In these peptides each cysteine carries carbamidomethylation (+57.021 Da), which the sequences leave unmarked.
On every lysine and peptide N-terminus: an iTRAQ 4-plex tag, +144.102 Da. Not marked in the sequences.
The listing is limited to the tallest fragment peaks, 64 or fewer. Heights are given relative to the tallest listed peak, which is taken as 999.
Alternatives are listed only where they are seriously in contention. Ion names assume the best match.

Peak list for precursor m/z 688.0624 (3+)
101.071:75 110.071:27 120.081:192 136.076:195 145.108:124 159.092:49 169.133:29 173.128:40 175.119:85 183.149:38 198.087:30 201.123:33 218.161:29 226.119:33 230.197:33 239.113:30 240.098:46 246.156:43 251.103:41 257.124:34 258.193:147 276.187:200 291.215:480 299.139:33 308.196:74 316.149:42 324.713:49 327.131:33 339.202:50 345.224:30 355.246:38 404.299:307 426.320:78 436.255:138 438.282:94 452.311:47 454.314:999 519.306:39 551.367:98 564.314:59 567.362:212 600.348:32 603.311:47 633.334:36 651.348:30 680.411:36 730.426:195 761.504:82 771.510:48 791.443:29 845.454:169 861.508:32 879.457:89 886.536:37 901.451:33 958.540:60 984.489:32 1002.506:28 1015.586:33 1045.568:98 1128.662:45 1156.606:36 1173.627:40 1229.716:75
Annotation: 291.215 (y_1); 404.299 (y_2); 567.362 (y_3); 730.426 (y_4); 845.454 (y_5); 958.540 (y_6); 1045.568 (y_7); 1173.627 (y_8); 651.348 (y_9++); 258.193 (b_1); 355.246 (b_2); 454.314 (b_3); 551.367 (b_4); 761.504 (b_6); 1156.606 (y_8-NH3); 230.197 (a_1); 426.320 (a_3); 173.128 (SL-CO internal); 201.123 (SL internal); 257.124 (QQ internal); 299.139 (YY-CO internal); 308.196 (PPL internal); 316.149 (SLD internal); 327.131 (YY internal); 339.202 (PLQ internal); 436.255 (PPLQ internal); 564.314 (PPLQQ internal); 101.071 (imm Q); 136.076 (imm Y); 145.108 (intact tag)
Possible identities: {"LPVPPLQQSLDYYLK": "very strong"}
Elemental formula: C93[13C]6H156N20[15N]2O25; Calculated mass: 2061.1754 Da; Error: -4.9 ppm; Intensity explained: 70%; Cleavages seen: 13 of 14; From protein: Carnitine O-acetyltransferase (Crat, P47934); Residues: 38-52; Residues whose order the peaks leave open: P5-L6

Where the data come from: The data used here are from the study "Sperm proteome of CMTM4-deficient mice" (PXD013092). This sample is of Mus musculus origin. The sample: material: sperm; itraq mix: Cmtm4 knockout and wild type. The proteins had been digested by trypsin. The instrument used was Q Exactive.